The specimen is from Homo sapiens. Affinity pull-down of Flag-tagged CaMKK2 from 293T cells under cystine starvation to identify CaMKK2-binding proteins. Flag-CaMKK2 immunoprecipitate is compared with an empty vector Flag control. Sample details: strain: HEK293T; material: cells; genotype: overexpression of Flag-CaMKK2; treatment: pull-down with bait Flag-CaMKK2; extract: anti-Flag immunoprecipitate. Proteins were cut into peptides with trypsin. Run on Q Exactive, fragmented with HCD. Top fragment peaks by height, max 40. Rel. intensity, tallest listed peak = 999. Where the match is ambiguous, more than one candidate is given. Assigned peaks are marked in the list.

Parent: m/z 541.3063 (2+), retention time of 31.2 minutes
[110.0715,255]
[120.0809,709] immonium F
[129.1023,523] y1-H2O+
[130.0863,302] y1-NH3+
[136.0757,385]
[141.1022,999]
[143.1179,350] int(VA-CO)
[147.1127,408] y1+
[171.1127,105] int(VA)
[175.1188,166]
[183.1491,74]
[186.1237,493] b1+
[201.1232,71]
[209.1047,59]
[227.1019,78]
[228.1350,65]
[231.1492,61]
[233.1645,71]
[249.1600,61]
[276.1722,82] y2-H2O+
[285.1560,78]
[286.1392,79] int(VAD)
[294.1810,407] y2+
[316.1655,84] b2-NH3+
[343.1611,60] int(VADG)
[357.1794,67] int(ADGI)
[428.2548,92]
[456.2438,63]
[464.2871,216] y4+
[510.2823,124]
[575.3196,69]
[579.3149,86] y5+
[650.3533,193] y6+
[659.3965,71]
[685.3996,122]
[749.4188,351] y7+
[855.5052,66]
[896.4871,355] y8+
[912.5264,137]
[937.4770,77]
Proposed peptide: (cam)-KFVADGIFK, probability 75%; K(cam)FVADGIFK, probability 10%
Organism: Homo sapiens; Measured neutral mass: 1080.598 Da